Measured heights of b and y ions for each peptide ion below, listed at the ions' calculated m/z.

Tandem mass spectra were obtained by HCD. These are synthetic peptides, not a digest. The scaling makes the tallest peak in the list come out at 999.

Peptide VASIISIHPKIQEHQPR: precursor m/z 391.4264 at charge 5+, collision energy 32
136.589 3 y2^2
171.113 179 b2
175.119 70 y1
258.145 115 b3
269.148 69 y4^2
272.172 201 y2
333.670 9 y5^2
371.229 16 b4
378.212 53 y9^3
397.699 16 y6^2
400.230 141 y3
423.899 391 y10^3
454.241 70 y7^2
461.593 34 y11^3
490.604 231 y12^3
518.288 141 y8^2
528.299 153 y13^3
537.289 187 y4
565.993 7 y14^3
566.815 999 y9^2
635.344 242 y10^2
666.332 113 y5
691.886 27 y11^2
735.402 160 y12^2
791.944 65 y13^2
794.390 147 y6
907.474 152 y7
1035.569 47 y8
1132.622 176 y9

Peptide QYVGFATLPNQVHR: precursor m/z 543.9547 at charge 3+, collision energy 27
175.119 49 y1
206.127 3 y3^2
292.129 60 b2
312.178 62 y2
327.178 5 y5^2
375.704 636 y6^2
391.198 32 b3
411.246 49 y3
432.246 101 y7^2
448.219 3 b4
482.770 80 y8^2
518.288 165 y9^2
539.305 40 y4
591.823 74 y10^2
595.287 11 b5
620.333 269 y11^2
653.348 86 y5
666.325 18 b6
669.867 116 y12^2
750.401 999 y6
751.399 259 y13^2
767.372 29 b7
863.485 81 y7
880.456 5 b8
964.532 56 y8
1035.569 23 y9

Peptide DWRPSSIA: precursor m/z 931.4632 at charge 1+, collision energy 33
203.139 3 y2
290.171 7 y3
302.114 74 b2
377.203 6 y4
458.215 205 b3
474.256 159 y5
555.267 3 b4
630.357 29 y6
642.299 7 b5
729.331 17 b6
816.436 999 y7
842.416 25 b7

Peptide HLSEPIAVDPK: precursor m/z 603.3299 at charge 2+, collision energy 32
147.113 88 y1
244.166 999 y2
251.150 502 b2
282.642 5 b5^2
338.182 39 b3
339.184 11 b6^2
359.193 70 y3
374.703 8 b7^2
458.261 26 y4
467.225 171 b4
529.298 47 y5
564.278 16 b5
677.362 53 b6
739.435 116 y7
748.399 62 b7
847.467 51 b8
868.477 24 y8
955.509 289 y9
962.494 302 b9
1068.594 77 y10

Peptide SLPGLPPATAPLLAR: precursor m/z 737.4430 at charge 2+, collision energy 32
175.119 10 y1
201.123 17 b2
246.156 3 y2
298.176 4 b3
355.198 73 b4
359.240 3 y3
455.279 95 y9^2
468.282 45 b5
503.806 999 y10^2
560.348 7 y11^2
565.334 5 b6
569.377 38 y5
637.385 72 y13^2
640.414 21 y6
741.462 35 y7
812.499 28 y8
909.552 163 y9
1006.604 756 y10
1119.688 6 y11
1176.710 17 y12
1273.763 22 y13

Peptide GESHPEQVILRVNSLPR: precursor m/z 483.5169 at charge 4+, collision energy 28
175.119 35 y1
187.071 127 b2
272.172 93 y2
356.561 16 y9^3
383.162 87 b7^2
385.256 10 y3
411.162 43 b4
421.254 49 y7^2
432.696 17 b8^2
472.288 10 y4
477.796 634 y8^2
507.635 64 y13^3
534.338 999 y9^2
553.321 31 y14^3
582.332 212 y15^3
583.872 465 y10^2
586.331 18 y5
625.346 19 y16^3
637.258 72 b6
647.901 101 y11^2
685.399 27 y6
712.423 28 y12^2
760.949 694 y13^2
765.316 221 b7
773.902 27 b14^2
864.385 96 b8

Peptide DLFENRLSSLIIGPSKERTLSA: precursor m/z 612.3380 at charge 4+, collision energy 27
229.118 138 b2
376.187 16 b3
388.190 13 b6^2
494.775 28 y9^2
520.298 21 y15^3
523.285 58 y10^2
579.828 62 y11^2
636.370 68 y12^2
648.041 77 y18^3
691.055 206 y19^3
692.912 17 y13^2
729.901 17 b13^2
736.428 50 y14^2
740.078 999 y20^3
779.944 41 y15^2
804.457 17 y7
836.486 11 y16^2
988.542 23 y9
1045.564 28 y10